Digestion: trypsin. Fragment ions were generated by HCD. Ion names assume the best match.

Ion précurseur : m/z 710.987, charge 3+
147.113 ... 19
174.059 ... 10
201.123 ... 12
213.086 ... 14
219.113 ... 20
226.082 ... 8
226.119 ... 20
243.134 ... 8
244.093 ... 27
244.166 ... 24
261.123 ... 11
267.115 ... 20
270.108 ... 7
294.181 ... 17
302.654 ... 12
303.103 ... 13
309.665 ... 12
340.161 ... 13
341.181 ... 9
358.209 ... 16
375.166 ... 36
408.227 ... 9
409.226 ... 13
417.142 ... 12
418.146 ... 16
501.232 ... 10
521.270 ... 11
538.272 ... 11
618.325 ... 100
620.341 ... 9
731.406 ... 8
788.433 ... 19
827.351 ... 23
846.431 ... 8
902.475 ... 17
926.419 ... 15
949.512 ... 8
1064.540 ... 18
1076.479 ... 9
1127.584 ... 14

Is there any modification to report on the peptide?
No, none to report.

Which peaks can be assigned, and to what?
147.113 y1 +K
244.166 y2 +P
358.209 y3 +N
521.270 y4 +Y
618.325 y5 +P
309.665 y5²⁺
731.406 y6 +I
846.431 y7 +D
1076.479 y9 +DD
501.232 b5
827.351 b9
926.419 b10 +V
341.181 y3-NH3
226.082 internal EGG-H2O
244.093 internal EGG
270.108 internal GPD
375.166 internal PYN

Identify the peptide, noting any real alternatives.
GKDAEGGPDVEDDDIPYNPK - 0.99

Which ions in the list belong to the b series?
b5, b9 and b10.

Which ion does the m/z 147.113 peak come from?
The peak at m/z 147.113 is assigned to y1, which represents the last residue (K), charge 1+.